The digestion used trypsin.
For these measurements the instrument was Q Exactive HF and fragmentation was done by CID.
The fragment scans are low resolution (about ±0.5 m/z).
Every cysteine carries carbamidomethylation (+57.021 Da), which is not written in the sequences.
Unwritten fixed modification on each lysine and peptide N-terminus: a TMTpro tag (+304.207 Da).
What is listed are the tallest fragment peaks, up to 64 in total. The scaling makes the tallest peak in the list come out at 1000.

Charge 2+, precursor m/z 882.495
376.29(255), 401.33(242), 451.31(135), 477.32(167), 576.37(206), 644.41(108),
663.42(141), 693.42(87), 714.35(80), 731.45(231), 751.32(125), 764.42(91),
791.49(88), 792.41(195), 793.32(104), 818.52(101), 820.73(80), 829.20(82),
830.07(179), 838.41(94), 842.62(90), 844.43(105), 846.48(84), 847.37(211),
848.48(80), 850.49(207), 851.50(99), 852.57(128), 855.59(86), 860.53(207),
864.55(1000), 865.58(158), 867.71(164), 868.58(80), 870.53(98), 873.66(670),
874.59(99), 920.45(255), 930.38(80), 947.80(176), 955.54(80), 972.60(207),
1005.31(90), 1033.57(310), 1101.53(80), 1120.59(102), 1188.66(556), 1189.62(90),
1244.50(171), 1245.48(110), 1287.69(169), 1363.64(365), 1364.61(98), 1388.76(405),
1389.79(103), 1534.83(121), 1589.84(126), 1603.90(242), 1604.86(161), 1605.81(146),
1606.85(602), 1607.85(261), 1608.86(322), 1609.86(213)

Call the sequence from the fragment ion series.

The neutral mass of the precursor (m/z 882.495, 2+) is 1762.975 Da.

With water plus a proton (19.018) as the starting point, the y ladder from the C-terminus reads:
y(n) 401.33: +382.31 = a gap (residues unknown)
y(n) 644.41: +243.08 = a gap, perhaps D + Q, or E + N, or G + W, or R + S
y(n) 731.45: +87.04 = S
y(n) 844.43: +112.98 = L/I
y(n) 972.60: +128.17 = Q
y(n) 1101.53: +128.93 = E
y(n) 1188.66: +87.13 = S
y(n) 1287.69: +99.03 = V
y(n) 1388.76: +101.07 = T
From the final y ion to the whole peptide (MH+): 375.22 = A with the terminal +304.21

From the N-terminus, the b series, with one proton (1.007) as its origin:
b1 376.29: +375.28 = A with the terminal +304.21
b2 477.32: +101.03 = T
b3 576.37: +99.05 = V
b4 663.42: +87.05 = S
b5 792.41: +128.99 = E
b6 920.45: +128.04 = Q
b7 1033.57: +113.12 = L/I
b8 1120.59: +87.02 = S
b10 1363.64: +243.05 = a gap, perhaps D + Q, or E + N, or G + W, or R + S
b12 1589.84: +226.20 = a gap, perhaps E + P, or L/I + L/I
The last b ion falls 156.13 short of MH+ minus water, which corresponds to R

What the steps support is ATVSEQLS<gap 243.05><gap 226.20>R; they leave the rest open. L is written for L/I.

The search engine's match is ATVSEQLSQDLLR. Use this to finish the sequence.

Gap 243.05 -> QD (243.086)
Gap 226.20 -> LL (226.168)
Calculated mass 1762.975 Da; observed 1762.975 Da.

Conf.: high
Fragment ions:
- 873.66: prec-H2O++
- 1188.66: y10
- 1388.76: y12
- 1363.64: b10
- 1033.57: b7
- 920.45: b6
- 376.29: b1
- 401.33: y3
- 731.45: y6
- 972.60: y8
- 576.37: b3
- 792.41: b5
- 1287.69: y11
- 477.32: b2
- 663.42: b4
- 1589.84: b12
- 644.41: y5
- 844.43: y7
- 793.32: b5 isotope
- 1389.79: y12 isotope
- 1120.59: b8
- 1364.61: b10 isotope
- 764.42: a5
- 1189.62: y10 isotope
- 1101.53: y9
- 955.54: y8-NH3
- 714.35: y6-NH3